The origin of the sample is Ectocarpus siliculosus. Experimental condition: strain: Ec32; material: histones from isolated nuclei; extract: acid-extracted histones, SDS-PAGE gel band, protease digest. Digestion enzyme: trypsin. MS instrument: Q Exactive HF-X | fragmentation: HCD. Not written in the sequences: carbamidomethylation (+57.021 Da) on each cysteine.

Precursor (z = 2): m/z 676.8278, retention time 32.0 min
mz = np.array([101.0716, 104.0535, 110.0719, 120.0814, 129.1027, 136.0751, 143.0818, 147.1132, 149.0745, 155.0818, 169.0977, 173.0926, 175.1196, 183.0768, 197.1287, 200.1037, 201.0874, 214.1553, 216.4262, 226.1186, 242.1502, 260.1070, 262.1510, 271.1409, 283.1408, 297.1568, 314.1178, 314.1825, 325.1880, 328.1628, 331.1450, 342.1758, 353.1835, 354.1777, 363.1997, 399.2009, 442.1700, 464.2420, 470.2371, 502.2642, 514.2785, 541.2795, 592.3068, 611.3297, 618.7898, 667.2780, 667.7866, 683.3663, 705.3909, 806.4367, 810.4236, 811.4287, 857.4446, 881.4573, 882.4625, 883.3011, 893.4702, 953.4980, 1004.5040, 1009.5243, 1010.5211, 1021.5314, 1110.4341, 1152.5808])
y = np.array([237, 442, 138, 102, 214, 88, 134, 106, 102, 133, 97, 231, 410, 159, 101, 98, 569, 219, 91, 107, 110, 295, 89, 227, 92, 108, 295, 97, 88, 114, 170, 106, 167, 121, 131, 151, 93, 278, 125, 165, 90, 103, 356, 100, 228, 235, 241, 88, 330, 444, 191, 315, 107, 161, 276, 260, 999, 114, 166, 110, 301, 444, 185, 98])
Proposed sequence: EAMQSTLQTTSR
Confidence: 99%
Modifications: none | Theoretical neutral mass: 1351.6402 Da | Cleavages seen: 9 of 11 | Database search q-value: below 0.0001 | Organism: Ectocarpus siliculosus | Precursor neutral mass: 1351.641 Da
Fragment ions: 175.12 is y_1, 262.15 is y_2, 363.20 is y_3, 592.31 is y_5, 705.39 is y_6, 806.44 is y_7, 893.47 is y_8, 1021.53 is y_9, 1152.58 is y_10, 201.09 is b_2, 1004.50 is y_9-NH3, 502.26 is y_9-H2O++, 183.08 is b_2-H2O, 314.12 is b_3-H2O, 173.09 is a_2, 214.16 is internal LQ-CO, 242.15 is internal LQ, 260.11 is internal MQ, 331.15 is internal AMQ, 101.07 is Q immonium, 104.05 is M immonium